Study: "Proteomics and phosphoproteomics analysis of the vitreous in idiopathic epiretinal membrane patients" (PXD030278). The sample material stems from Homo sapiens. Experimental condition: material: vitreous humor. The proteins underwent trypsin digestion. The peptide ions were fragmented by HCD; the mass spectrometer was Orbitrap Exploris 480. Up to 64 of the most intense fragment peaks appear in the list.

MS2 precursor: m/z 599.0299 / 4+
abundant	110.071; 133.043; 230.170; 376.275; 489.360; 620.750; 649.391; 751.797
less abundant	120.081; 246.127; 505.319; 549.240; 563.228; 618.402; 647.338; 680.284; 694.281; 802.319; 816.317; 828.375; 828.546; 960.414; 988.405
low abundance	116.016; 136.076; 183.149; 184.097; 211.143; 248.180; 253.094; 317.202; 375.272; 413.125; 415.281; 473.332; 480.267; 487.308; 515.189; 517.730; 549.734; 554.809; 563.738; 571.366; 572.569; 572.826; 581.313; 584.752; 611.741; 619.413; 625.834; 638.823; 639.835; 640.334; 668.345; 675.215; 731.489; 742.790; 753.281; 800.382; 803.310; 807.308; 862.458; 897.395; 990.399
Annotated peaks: imm. H (110.071), imm. F (120.081), imm. C(cam) (133.043), imm. Y (136.076), cleaved tag (230.170), HD internal (253.094), b1 (317.202), y1 (376.275), C[Carbamidomethyl]HD internal (413.125), b2 (480.267), y2 (489.360), HDFD internal (515.189), b3 (581.313), b8-18^2+ (611.741), b8^2+ (620.750), y3 (649.391), b4 (668.345), b9^2+ (694.281), b10-18^2+ (742.790), b10^2+ (751.797), a5 (800.382), b11-18^2+ (807.308), b11^2+ (816.317), b5 (828.375), a6 (960.414), b6 (988.405)
Best candidate: [TMT6plex]-SYTSC[Carbamidomethyl]C[Carbamidomethyl]HDFDELC[Carbamidomethyl]LK[TMT6plex]
Conf.: very high
Formula: C96[13C]8H159N23[15N]2O33S3 | Error: +0.1 ppm | Explained intensity: 71% | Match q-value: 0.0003 | Observed mass: 2392.090 Da